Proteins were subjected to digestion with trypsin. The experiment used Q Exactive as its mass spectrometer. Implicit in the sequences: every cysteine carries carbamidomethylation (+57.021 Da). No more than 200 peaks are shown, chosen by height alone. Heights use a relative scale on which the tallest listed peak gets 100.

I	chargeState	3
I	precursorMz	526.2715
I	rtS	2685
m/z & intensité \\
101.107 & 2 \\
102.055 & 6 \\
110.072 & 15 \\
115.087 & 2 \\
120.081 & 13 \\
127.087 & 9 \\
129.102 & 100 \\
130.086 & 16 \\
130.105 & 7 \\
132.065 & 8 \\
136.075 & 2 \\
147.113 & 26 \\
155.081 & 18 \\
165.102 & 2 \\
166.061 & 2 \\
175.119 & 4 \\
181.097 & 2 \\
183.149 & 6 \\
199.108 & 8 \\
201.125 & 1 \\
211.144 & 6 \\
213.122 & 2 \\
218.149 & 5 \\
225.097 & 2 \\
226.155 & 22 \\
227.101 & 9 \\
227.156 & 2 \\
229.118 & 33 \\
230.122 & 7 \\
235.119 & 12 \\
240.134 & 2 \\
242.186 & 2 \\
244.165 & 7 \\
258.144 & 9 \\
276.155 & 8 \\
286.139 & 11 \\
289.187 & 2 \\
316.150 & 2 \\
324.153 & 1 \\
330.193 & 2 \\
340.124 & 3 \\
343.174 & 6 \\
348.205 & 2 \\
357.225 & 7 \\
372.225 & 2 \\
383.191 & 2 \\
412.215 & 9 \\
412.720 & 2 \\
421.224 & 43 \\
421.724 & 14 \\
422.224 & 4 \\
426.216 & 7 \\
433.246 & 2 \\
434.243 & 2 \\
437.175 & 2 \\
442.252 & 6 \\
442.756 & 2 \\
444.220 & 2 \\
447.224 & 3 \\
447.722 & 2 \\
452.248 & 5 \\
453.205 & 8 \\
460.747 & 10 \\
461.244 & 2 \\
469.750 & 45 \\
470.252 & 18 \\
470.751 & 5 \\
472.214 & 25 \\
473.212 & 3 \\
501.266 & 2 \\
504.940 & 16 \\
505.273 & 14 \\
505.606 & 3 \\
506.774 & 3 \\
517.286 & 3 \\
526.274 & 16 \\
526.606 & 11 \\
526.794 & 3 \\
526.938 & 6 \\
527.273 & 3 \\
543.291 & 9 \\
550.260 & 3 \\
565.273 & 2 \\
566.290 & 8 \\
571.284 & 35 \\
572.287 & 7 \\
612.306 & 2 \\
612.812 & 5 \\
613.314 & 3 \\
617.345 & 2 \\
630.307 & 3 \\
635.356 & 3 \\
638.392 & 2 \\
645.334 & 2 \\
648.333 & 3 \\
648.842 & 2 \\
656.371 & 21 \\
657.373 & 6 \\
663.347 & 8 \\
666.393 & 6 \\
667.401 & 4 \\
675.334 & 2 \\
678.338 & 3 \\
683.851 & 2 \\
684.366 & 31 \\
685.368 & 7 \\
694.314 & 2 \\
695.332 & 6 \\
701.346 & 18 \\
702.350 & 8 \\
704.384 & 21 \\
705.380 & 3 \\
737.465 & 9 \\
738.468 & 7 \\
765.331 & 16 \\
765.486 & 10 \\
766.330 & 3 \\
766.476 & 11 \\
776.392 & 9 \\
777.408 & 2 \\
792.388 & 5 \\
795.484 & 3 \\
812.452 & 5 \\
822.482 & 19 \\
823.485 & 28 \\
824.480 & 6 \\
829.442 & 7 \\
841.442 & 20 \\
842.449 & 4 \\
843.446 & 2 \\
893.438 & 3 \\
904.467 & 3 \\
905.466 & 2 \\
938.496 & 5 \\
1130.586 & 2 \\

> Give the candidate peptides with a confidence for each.
RGEEVLKAEEM[Oxidation]AAK
Probability correct: 99%

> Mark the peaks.
imm. K	101.11
imm. E	102.06
y1-H2O	129.10
y1-NH3	130.09
y1-H2O isotope	130.11
y1	147.11
y2-NH3	201.13
y2	218.15
y3	289.19
b3	343.17
y4-CH4SO	372.23
y11+++	412.22
b8-H2O++	433.25
b8++	442.25
b8++ isotope	442.76
a4	444.22
y8++	447.22
y8++ isotope	447.72
b4	472.21
y5-CH4SO	501.27
precursor-CH4SO+++	504.94
precursor-CH4SO+++ isotope	505.27
precursor-CH4SO+++ 2nd isotope	505.61
b9++	506.77
precursor+++	526.27
precursor+++ isotope	526.61
precursor+++ 2nd isotope	526.94
precursor+++ 3rd isotope	527.27
a5	543.29
y5	565.27
b5	571.28
b5 isotope	572.29
y6-CH4SO	630.31
a6	656.37
a6 isotope	657.37
b6	684.37
b6 isotope	685.37
y6	694.31
y7-CH4SO	701.35
y7-CH4SO isotope	702.35
b7	812.45
y8-CH4SO	829.44
y8	893.44